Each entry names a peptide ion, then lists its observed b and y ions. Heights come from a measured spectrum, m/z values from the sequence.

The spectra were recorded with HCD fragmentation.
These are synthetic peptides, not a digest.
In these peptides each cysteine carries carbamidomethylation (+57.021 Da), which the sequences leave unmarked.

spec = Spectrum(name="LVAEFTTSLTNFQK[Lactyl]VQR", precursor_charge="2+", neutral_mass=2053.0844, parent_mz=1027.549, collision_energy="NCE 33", ions=[(175.119, 404, "y1"), (213.160, 443, "b2"), (284.197, 248, "b3"), (303.178, 284, "y2"), (402.246, 197, "y3"), (413.239, 188, "b4"), (602.362, 177, "y4"), (730.421, 252, "y5"), (877.489, 300, "y6"), (991.532, 474, "y7"), (1092.580, 999, "y8"), (1205.664, 460, "y9"), (1292.696, 815, "y10"), (1393.743, 702, "y11"), (1494.791, 615, "y12"), (1641.859, 377, "y13"), (1770.902, 74, "y14"), (1841.939, 119, "y15")])

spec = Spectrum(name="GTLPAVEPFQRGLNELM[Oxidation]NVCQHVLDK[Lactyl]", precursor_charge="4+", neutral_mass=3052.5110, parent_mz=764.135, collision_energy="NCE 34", ions=[(110.071, 353, "y1(2+)"), (159.076, 60, "b2"), (219.134, 739, "y1"), (272.160, 184, "b3"), (369.213, 723, "b4"), (440.250, 355, "b5"), (668.361, 999, "b7"), (763.709, 117, "y18(3+)"), (805.420, 801, "b15(2+)"), (895.776, 175, "y22(3+)"), (971.461, 81, "y7"), (1145.059, 292, "y18(2+)"), (1307.641, 128, "y21(2+)")])

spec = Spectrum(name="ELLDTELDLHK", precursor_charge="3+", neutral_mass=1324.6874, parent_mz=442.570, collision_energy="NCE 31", ions=[(142.589, 11, "y2(2+)"), (147.113, 337, "y1"), (199.132, 57, "y3(2+)"), (243.134, 192, "b2"), (256.645, 9, "y4(2+)"), (284.172, 433, "y2"), (313.187, 126, "y5(2+)"), (377.708, 80, "y6(2+)"), (397.256, 398, "y3"), (428.232, 544, "y7(2+)"), (471.245, 11, "b4"), (485.746, 999, "y8(2+)"), (512.283, 563, "y4"), (542.288, 268, "y9(2+)"), (572.293, 40, "b5"), (590.298, 36, "b10(2+)"), (625.367, 894, "y5"), (754.409, 543, "y6"), (814.419, 12, "b7"), (855.457, 346, "y7"), (970.484, 269, "y8"), (1083.568, 4, "y9")])

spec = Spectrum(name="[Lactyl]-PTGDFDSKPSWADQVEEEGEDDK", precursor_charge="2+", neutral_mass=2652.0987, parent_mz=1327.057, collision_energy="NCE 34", ions=[(147.113, 248, "y1"), (170.081, 429, "b1"), (262.140, 607, "y2"), (271.129, 392, "b2"), (328.150, 119, "b3"), (377.167, 317, "y3"), (443.177, 999, "b4"), (563.231, 652, "y5"), (590.246, 204, "b5"), (692.273, 448, "y6"), (821.316, 317, "y7"), (950.359, 383, "y8"), (974.924, 96, "y17(2+)"), (1049.427, 279, "y9"), (1177.485, 171, "y10"), (1292.512, 220, "y11"), (1363.550, 178, "y12"), (1549.629, 133, "y13"), (1733.714, 579, "y15")])

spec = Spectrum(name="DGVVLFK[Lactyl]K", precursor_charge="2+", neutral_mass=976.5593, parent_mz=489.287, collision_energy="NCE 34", ions=[(147.113, 434, "y1"), (173.056, 314, "b2"), (272.124, 999, "b3"), (347.229, 895, "y2"), (371.193, 90, "b4"), (494.297, 790, "y3"), (607.381, 778, "y4"), (706.450, 744, "y5")])

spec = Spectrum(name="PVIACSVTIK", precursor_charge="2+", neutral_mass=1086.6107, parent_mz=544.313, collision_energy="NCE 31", ions=[(147.113, 543, "y1"), (197.128, 999, "b2"), (260.197, 928, "y2"), (274.176, 30, "y5(2+)"), (310.213, 130, "b3"), (354.191, 17, "y6(2+)"), (361.245, 124, "y3"), (381.250, 41, "b4"), (460.313, 23, "y4"), (541.280, 31, "b5"), (547.345, 87, "y5"), (707.376, 88, "y6"), (727.381, 27, "b7"), (778.413, 373, "y7"), (828.428, 9, "b8"), (891.497, 552, "y8"), (990.565, 123, "y9")])